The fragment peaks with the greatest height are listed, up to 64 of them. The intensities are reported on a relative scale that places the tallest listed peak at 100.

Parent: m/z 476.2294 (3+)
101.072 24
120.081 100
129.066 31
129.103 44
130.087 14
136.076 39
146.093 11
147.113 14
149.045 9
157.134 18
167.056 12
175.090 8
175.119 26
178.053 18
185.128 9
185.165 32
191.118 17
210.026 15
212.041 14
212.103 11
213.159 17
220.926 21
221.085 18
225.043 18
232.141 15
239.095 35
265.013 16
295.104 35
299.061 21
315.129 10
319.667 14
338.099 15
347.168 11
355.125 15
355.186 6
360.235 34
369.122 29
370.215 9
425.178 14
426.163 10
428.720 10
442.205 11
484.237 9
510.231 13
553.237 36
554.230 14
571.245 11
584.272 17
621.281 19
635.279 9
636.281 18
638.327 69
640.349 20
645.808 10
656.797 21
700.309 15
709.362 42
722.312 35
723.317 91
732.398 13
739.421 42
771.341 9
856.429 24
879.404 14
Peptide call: QQDAQFAYDGRK (90%)
Elemental formula: C61H91N19O21
Theoretical neutral mass: 1425.6637 Da
Precursor error: +1.9 ppm
Intensity explained: 41%
Backbone bonds with an ion: 5 of 11
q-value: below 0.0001
Organism: Pseudomonas aeruginosa
Residues the ladder does not order: Q1-Q5, Y8-D9, G10-R11
Ions assigned:
120.081	imm F
638.327	y5
129.103	y1-H2O
709.362	y6
136.076	imm Y
553.237	b5-H2O
360.235	y3
856.429	y7
101.072	a1
700.309	b6-H2O
355.125	b3-NH3
147.113	y1
319.667	y5²⁺
425.178	b4-H2O
130.087	y1-NH3
510.231	QFAY internal
571.245	b5
428.720	y7²⁺
426.163	b4-NH3
315.129	QDA internal
484.237	y8-NH3²⁺
771.341	b7-H2O
355.186	y6²⁺

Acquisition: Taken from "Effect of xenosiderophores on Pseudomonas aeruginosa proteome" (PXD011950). Source species: Pseudomonas aeruginosa PAO1. The study asks how Pseudomonas aeruginosa changes its proteome when it senses siderophores made by other microbes (xenosiderophores). PAO1 was grown under iron starvation with or without different xenosiderophores, and cell lysates were analysed by shotgun proteomics in biological triplicates. Sample details: strain: PAO1; material: cell lysate; medium: iron-starvation medium. Digestion protease: trypsin. The measurements were made on Q Exactive.